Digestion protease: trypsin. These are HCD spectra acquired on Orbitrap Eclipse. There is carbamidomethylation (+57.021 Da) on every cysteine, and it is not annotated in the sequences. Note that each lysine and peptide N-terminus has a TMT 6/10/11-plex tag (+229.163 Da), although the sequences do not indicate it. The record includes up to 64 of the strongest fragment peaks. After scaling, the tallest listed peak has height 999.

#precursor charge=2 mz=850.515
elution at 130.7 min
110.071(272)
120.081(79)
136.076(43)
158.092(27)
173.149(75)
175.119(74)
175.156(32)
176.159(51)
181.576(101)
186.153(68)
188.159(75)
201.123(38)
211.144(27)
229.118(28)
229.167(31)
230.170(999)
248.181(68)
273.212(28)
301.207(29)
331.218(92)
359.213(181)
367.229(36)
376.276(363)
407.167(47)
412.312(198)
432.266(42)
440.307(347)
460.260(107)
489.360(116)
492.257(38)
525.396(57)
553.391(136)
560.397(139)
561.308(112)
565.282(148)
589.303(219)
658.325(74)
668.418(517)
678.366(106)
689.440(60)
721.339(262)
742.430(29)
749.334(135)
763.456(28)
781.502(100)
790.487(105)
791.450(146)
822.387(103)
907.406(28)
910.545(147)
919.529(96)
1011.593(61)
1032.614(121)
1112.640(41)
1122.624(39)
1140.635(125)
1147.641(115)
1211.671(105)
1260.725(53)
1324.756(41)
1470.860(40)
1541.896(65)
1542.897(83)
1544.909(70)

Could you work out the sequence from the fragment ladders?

A neutral mass of 1699.015 Da follows from the precursor at m/z 850.515 with charge 2+.

The y ladder begins at 19.018 (water plus a proton) and is read from the C-terminus:
y1 376.276: +357.258 = K(+229.16)
y2 489.360: +113.084 = L/I
y3 560.397: +71.037 = A
y4 689.440: +129.043 = E
y5 790.487: +101.047 = T
y6 919.529: +129.042 = E
y7 1032.614: +113.085 = L/I
y8 1147.641: +115.027 = D
y9 1260.725: +113.084 = L/I
MH+ minus the last y ion: 439.30 = a gap, perhaps L/I + P, after taking off the terminal +229.16

With a proton (1.007) as the starting point, the b ladder from the N-terminus reads:
b2 440.307: +439.300 = a gap, perhaps L/I + P, after taking off the terminal +229.16
b3 553.391: +113.084 = L/I
b4 668.418: +115.027 = D
b5 781.502: +113.084 = L/I
b6 910.545: +129.043 = E
b7 1011.593: +101.048 = T
b8 1140.635: +129.042 = E
b9 1211.671: +71.036 = A
b10 1324.756: +113.085 = L/I
Final b -> MH+ less water: 357.26 = K(+229.16)

These singly charged ions give only part of the sequence: [439.300 Da]LDLETEALK. Read L as L or I.

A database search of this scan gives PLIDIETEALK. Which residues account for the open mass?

The gap of 439.300 is (+229.16)-PL, calculated 439.300.
The peptide's calculated mass is 1699.017 Da.

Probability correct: 0.99
Matched peaks: [(201.123, "int(ID-CO)"), (229.118, "int(ID)"), (230.170, "whole tag"), (376.276, "y1"), (412.312, "a2"), (440.307, "b2"), (489.360, "y2"), (525.396, "a3"), (553.391, "b3"), (560.397, "y3"), (668.418, "b4"), (689.440, "y4"), (781.502, "b5"), (790.487, "y5"), (910.545, "b6"), (919.529, "y6"), (1011.593, "b7"), (1032.614, "y7"), (1112.640, "a8"), (1122.624, "b8-H2O"), (1140.635, "b8"), (1147.641, "y8"), (1211.671, "b9"), (1260.725, "y9"), (1324.756, "b10")]